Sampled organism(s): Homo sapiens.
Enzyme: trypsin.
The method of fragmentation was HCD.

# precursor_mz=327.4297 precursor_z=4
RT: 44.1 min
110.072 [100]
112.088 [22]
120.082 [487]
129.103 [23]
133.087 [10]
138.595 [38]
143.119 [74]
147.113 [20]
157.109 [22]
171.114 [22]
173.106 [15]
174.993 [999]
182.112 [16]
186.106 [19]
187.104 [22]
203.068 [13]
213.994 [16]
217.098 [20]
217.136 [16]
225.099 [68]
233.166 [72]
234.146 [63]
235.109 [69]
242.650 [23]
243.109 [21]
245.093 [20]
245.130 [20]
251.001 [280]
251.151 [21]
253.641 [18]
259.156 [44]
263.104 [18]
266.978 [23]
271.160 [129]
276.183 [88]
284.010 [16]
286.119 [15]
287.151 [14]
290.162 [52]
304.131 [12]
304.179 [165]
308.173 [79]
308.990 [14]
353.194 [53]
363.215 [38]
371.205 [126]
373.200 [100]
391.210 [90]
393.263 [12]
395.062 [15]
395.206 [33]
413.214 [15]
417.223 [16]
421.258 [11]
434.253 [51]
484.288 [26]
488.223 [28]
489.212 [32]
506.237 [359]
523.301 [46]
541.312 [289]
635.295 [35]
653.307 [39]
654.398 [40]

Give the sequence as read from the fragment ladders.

The uncharged mass of the precursor at m/z 327.4297 (4+) is 1305.690 Da.

The y series is read from the C-terminus and starts from water plus a proton (19.018):
y1 147.113: +128.095 = K
y2 234.146: +87.033 = S
y3 371.205: +137.059 = H
y4 484.288: +113.083 = L/I
y5 541.312: +57.024 = G
y6 654.398: +113.086 = L/I
Remainder from the last y ion to MH+: 652.30 = unidentified residues

b ions in order from the N-terminus, measured from a proton (1.007):
b2 304.179: +303.172 = a gap consistent with F + R
b3 391.210: +87.031 = S
b4 506.237: +115.027 = D
b5 653.307: +147.070 = F

These singly charged ions give only part of the sequence: {303.172}SDFLGLHSK. Mass does not tell L from I, so L stands for either.

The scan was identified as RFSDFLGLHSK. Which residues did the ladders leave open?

The gap of 303.172 is RF, calculated 303.170.
Total: 1305.683 Da calculated, 1305.690 Da from the precursor.

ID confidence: near certain, 99%
Peak labels: [(110.07, "Imm-H"), (112.09, "Imm-R-NH3"), (120.08, "Imm-F"), (129.10, "y1-H2O"), (143.12, "LG-CO internal"), (147.11, "y1"), (171.11, "LG internal"), (186.11, "y3++"), (187.10, "b3-H2O++"), (203.07, "SD internal"), (217.10, "FS-H2O internal"), (225.10, "HS internal"), (234.15, "y2"), (235.11, "FS internal"), (242.65, "y4++"), (251.15, "LH internal"), (263.10, "DF internal"), (271.16, "y5++"), (276.18, "a2"), (287.15, "b2-NH3"), (304.18, "b2"), (308.17, "GLH internal"), (353.19, "y3-H2O"), (363.22, "a3"), (371.21, "y3"), (373.20, "b3-H2O"), (391.21, "b3"), (395.21, "GLHS internal"), (421.26, "LGLH internal"), (484.29, "y4"), (488.22, "b4-H2O"), (489.21, "b4-NH3"), (506.24, "b4"), (523.30, "y5-H2O"), (541.31, "y5"), (635.30, "b5-H2O"), (653.31, "b5"), (654.40, "y6")]